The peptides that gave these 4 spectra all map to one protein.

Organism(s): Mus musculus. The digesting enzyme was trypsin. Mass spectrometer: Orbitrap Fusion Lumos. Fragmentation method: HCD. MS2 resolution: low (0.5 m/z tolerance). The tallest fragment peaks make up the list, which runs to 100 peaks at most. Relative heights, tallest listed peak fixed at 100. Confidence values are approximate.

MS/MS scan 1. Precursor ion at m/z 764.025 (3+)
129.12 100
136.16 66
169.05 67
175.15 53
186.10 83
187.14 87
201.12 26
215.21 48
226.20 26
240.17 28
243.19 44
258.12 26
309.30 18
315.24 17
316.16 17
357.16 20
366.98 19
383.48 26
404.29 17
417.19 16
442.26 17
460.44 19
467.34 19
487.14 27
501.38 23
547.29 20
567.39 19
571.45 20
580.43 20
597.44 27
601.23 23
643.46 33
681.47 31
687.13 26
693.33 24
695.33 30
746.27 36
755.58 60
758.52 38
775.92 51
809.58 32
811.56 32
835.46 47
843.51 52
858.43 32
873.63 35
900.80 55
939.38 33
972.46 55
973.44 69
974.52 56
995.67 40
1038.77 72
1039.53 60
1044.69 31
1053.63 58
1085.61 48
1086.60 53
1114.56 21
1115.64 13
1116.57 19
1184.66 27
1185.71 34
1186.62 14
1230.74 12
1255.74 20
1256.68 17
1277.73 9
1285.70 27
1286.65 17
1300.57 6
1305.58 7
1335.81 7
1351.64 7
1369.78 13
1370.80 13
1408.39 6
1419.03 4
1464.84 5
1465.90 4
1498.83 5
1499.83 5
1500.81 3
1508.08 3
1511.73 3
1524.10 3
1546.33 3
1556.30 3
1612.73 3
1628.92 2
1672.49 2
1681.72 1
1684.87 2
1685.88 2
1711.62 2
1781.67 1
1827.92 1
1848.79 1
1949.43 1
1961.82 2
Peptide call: GQGTFDGEENAVLYQNYKEK
Estimated confidence: 99%
Alternatives: -
Annotated peaks: 404.29 -> y3 | 567.39 -> y4 | 681.47 -> y5 | 809.58 -> y6 | 972.46 -> y7 | 487.14 -> y7++ | 1085.61 -> y8 | 1184.66 -> y9 | 1255.74 -> y10 | 1369.78 -> y11 | 1498.83 -> y12 | 1684.87 -> y14 | 900.80 -> y15++ | 186.10 -> b2 | 243.19 -> b3 | 129.12 -> y1-H2O | 258.12 -> y2-H2O | 1351.64 -> y11-H2O | 169.05 -> b2-NH3 | 226.20 -> b3-NH3 | 1300.57 -> b13-H2O | 215.21 -> a3 | 136.16 -> immonium Y | 1256.68 -> y10 isotope | 1370.80 -> y11 isotope | 1499.83 -> y12 isotope | 1685.88 -> y14 isotope

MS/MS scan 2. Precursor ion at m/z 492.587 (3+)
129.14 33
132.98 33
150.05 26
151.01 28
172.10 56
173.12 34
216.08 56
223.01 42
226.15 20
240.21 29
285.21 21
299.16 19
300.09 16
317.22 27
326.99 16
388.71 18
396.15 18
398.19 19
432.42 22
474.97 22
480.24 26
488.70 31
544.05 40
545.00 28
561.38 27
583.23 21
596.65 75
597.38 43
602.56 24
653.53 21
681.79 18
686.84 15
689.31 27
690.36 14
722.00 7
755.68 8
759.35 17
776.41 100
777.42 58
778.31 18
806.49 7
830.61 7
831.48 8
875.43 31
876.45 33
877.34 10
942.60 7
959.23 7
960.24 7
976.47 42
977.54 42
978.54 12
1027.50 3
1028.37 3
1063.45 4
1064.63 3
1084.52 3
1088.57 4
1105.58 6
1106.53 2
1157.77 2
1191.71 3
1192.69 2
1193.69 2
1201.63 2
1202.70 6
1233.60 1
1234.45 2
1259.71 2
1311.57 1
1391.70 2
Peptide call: NGLSQTVSQEERK
Estimated confidence: 99%
Alternatives: -
Annotated peaks: 432.42 -> y3 | 561.38 -> y4 | 689.31 -> y5 | 776.41 -> y6 | 388.71 -> y6++ | 875.43 -> y7 | 976.47 -> y8 | 488.70 -> y8++ | 1191.71 -> y10 | 596.65 -> y10++ | 398.19 -> y10+++ | 681.79 -> y12++ | 172.10 -> b2 | 129.14 -> y1-H2O | 583.23 -> b6-H2O | 1027.50 -> b10-NH3 | 285.21 -> b3 or y2-H2O | 480.24 -> y8-NH3++ or y8-H2O++ | 759.35 -> y6-NH3 or a8 | 690.36 -> y5 isotope | 777.42 -> y6 isotope | 1192.69 -> y10 isotope

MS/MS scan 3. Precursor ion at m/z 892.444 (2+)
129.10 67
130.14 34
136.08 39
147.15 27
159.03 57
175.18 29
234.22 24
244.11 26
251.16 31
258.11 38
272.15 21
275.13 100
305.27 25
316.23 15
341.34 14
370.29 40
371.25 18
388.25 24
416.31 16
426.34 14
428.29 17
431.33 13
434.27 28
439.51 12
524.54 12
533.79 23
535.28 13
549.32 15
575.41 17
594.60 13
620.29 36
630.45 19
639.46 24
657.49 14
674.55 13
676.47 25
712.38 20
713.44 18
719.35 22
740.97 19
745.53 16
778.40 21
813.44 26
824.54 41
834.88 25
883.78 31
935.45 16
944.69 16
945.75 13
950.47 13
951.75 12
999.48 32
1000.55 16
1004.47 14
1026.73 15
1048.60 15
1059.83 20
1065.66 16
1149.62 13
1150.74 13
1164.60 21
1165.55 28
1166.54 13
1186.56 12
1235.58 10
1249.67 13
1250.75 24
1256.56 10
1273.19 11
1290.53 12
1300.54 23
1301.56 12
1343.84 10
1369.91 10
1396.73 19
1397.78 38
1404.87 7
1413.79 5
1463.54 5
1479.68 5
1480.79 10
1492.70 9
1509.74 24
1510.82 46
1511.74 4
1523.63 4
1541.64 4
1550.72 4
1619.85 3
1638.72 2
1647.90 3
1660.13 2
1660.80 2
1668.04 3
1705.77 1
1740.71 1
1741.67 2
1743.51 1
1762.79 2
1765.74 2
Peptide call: HHLFSNITDVWEASK
Estimated confidence: 99%
Alternatives: -
Annotated peaks: 147.15 -> y1 | 234.22 -> y2 | 305.27 -> y3 | 434.27 -> y4 | 620.29 -> y5 | 935.45 -> y8 | 1048.60 -> y9 | 1249.67 -> y11 | 1396.73 -> y12 | 1509.74 -> y13 | 275.13 -> b2 | 388.25 -> b3 | 535.28 -> b4 | 950.47 -> b8 | 1065.66 -> b9 | 1164.60 -> b10 | 1479.68 -> b12 | 1550.72 -> b13 | 129.10 -> y1-H2O | 370.29 -> b3-H2O | 1619.85 -> b14-H2O | 416.31 -> y4-H2O or b7-H2O++ | 719.35 -> b6-NH3 or y6 | 883.78 -> prec-H2O++ | 159.03 -> immonium W

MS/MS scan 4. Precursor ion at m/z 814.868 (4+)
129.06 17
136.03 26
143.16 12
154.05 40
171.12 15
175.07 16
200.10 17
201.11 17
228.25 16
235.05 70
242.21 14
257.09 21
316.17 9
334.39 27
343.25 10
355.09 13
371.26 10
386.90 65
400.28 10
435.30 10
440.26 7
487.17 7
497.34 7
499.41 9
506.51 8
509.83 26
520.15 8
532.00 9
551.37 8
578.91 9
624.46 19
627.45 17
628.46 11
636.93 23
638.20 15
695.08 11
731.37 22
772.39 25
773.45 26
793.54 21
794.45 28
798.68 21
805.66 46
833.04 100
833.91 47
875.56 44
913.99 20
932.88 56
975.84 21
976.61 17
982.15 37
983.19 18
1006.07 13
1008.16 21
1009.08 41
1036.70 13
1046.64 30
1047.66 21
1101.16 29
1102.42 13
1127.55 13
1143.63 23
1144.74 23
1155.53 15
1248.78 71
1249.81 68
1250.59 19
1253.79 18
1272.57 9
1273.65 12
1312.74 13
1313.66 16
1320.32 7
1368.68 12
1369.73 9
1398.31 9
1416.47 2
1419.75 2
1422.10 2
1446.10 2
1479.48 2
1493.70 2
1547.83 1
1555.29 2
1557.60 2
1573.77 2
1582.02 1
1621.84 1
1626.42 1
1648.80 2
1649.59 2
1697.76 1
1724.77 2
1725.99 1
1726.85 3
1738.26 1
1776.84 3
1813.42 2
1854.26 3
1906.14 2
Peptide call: SM(+15.99)VEGLGAPLGHEGEEGEVDNDMDSPGSLRR
Estimated confidence: 99%
Alternatives: -
Annotated peaks: 175.07 -> y1 | 343.25 -> y6++ | 772.39 -> y7 | 386.90 -> y7++ | 509.83 -> y9++ | 624.46 -> y11++ | 731.37 -> y13++ | 1776.84 -> y16 | 982.15 -> y18++ | 1046.64 -> y19++ | 1143.63 -> y21++ | 1248.78 -> y23++ | 833.04 -> y23+++ | 1312.74 -> y25++ | 875.56 -> y25+++ | 1008.16 -> y29+++ | 235.05 -> b2 | 520.15 -> b5 | 805.66 -> b16++ | 1573.77 -> y14-NH3 | 316.17 -> b3-H2O

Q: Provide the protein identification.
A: Rho guanine nucleotide exchange factor 26 (Arhgef26, D3YYY8).

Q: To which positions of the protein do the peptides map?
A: SMVEGLGAPLGHEGEEGEVDNDMDSPGSLRR (278-308), GQGTFDGEENAVLYQNYKEK (365-384), NGLSQTVSQEERK (425-437), HHLFSNITDVWEASK (479-493).

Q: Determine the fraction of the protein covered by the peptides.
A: Coverage: 79 of 869 residues, 9%.